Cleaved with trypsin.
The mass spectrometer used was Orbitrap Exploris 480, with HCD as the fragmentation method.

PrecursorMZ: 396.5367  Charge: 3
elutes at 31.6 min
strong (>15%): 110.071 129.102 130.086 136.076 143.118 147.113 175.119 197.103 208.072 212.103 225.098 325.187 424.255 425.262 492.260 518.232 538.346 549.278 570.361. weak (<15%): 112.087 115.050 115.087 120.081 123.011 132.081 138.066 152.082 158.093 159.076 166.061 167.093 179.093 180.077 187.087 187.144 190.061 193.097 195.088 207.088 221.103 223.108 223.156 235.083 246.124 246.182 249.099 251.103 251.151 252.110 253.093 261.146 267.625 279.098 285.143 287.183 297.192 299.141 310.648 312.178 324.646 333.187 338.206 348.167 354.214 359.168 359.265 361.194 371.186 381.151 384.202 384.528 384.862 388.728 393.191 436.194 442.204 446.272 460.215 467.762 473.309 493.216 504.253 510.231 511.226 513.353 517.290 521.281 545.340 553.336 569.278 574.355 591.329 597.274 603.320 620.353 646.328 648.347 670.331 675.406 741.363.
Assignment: RESSHVVSMR
P(correct): 95%
Modified residues: none; Precursor error: +0.5 ppm; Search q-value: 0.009; Measured neutral mass: 1186.588 Da
Peak assignments: 175.12: y(1); 393.19: y(3); 492.26: y(4); 591.33: y(5); 460.22: b(4); 597.27: b(5); 299.14: b(5)++; 158.09: y(1)-NH3; 442.20: b(4)-H2O; 569.28: a(5); 110.07: immonium H; 112.09: immonium R-NH3
Likely also present: NHSATHLLHR (3+, m/z 395.88): 252.11: b(2); 312.18: y(2); 425.26: y(3); 511.23: b(5); 538.35: y(4); 675.41: y(5)